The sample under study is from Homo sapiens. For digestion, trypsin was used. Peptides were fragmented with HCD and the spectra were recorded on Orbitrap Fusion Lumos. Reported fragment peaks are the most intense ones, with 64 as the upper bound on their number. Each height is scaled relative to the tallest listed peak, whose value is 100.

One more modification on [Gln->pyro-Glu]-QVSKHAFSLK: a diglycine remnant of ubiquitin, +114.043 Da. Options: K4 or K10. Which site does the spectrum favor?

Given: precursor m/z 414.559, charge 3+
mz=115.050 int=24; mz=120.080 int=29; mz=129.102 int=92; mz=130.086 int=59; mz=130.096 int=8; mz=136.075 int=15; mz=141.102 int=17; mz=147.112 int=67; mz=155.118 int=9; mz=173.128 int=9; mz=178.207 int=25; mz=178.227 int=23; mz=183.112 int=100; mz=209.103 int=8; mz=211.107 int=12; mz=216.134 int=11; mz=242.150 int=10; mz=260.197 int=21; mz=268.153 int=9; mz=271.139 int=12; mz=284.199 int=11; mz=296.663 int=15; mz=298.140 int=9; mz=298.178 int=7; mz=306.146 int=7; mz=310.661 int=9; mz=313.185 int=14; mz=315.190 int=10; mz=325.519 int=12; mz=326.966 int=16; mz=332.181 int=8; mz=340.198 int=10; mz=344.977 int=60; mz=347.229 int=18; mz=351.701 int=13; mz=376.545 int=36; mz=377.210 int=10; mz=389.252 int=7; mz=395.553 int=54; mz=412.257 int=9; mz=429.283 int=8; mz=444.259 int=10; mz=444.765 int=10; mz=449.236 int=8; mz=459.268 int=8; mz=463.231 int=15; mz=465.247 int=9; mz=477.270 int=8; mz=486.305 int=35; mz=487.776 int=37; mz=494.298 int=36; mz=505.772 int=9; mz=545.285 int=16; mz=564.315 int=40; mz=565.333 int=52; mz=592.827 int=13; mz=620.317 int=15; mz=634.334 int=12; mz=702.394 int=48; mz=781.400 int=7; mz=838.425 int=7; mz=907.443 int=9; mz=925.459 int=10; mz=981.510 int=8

K4 carries the modification: [Gln->pyro-Glu]-QVSK[GG]HAFSLK. Take y1 at 147.112, y5 at 565.333 and y6 at 702.394: this evidence fits K4 and not K10.

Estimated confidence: high
Labelled peaks:
183.112	a2
129.102	y1-H2O
147.112	y1
130.086	y1-NH3
565.333	y5
702.394	y6
494.298	y4
120.080	Imm-F
260.197	y2
347.229	y3
351.701	y6^2+
211.107	b2
298.140	b3
477.270	y4-NH3
306.146	internal-AFS